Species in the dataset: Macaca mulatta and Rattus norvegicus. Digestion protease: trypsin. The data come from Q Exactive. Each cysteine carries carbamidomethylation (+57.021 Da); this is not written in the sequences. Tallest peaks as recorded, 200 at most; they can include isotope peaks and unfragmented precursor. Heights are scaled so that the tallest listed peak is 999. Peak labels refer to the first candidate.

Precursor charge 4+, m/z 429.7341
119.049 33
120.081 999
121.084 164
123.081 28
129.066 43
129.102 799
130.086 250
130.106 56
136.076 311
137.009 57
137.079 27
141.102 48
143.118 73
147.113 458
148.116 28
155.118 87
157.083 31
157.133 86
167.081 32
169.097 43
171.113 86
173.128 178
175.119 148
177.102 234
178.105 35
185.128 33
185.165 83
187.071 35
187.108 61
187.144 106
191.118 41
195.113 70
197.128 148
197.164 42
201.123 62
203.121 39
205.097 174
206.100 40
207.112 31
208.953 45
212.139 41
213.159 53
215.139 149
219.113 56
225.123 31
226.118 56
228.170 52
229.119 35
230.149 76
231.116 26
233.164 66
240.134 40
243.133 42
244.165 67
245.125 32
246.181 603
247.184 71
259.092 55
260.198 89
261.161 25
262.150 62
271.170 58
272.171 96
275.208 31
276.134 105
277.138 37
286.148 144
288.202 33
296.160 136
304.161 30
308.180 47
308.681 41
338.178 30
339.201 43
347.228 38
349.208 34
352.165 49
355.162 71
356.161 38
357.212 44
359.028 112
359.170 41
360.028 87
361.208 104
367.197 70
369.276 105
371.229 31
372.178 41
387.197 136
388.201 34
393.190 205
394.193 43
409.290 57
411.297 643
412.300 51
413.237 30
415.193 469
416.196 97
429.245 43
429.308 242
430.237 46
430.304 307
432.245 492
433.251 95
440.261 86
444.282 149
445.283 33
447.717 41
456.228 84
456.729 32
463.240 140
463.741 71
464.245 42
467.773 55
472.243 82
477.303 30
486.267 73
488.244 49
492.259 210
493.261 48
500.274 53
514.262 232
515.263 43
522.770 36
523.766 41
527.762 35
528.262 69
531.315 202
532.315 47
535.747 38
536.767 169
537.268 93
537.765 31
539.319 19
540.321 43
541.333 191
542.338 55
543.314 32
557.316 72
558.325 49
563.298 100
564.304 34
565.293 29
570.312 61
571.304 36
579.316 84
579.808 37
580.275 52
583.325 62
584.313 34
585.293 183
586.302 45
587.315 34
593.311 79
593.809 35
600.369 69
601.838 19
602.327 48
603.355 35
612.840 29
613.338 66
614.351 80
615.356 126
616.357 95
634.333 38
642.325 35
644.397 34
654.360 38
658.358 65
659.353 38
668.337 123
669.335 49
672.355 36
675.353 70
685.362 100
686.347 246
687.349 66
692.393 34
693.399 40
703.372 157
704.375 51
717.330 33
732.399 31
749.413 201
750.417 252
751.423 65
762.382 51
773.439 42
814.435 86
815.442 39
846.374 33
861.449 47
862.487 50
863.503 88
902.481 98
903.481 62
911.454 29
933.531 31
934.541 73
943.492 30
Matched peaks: y1-18 129.102; y2 246.181; y4 432.245; b3 415.193; y1 147.113; y1-17 130.086; b6 686.347; b4 514.262; y5 531.315; b5 585.293; b9^2 536.767; b2 286.148; b8-18^2 463.240; a3 387.197; b6-18 668.337; y3 361.208; y8 902.481; b3 13C 416.196; y4 13C 433.251; b9^2 13C 537.268; b7 814.435; b8^2 472.243; b10^2 593.311; a4 486.267; b8-18^2 13C 463.741; y2 13C 247.184; b6 13C 687.349; y8 13C 903.481; y1-18 13C 130.106; internal KEEL 500.274; y2-18 228.170; b6-18 13C 669.335; y5 13C 532.315; b5 13C 586.302; b4 13C 515.263; y7 773.439; b8-18^2 13C2 464.245; internal EEL 372.178; b7 13C 815.442; b11-17^2 634.333; b10^2 13C 593.809; b9-18^2 527.762; a3 13C 388.201; y6 644.397; b9^2 13C2 537.765; b8 943.492; internal ELVA 413.237; y1 13C 148.116; y11^2 601.838
Candidates, best first: {"REEVATKEELVADVK": "99%"}
Modifications: none | Elemental formula: C73H126N20O27 | Monoisotopic mass: 1714.9101 Da | Error: -1.6 ppm | Neutral mass: 1714.907 Da | Order not shown by the fragments: R1-E2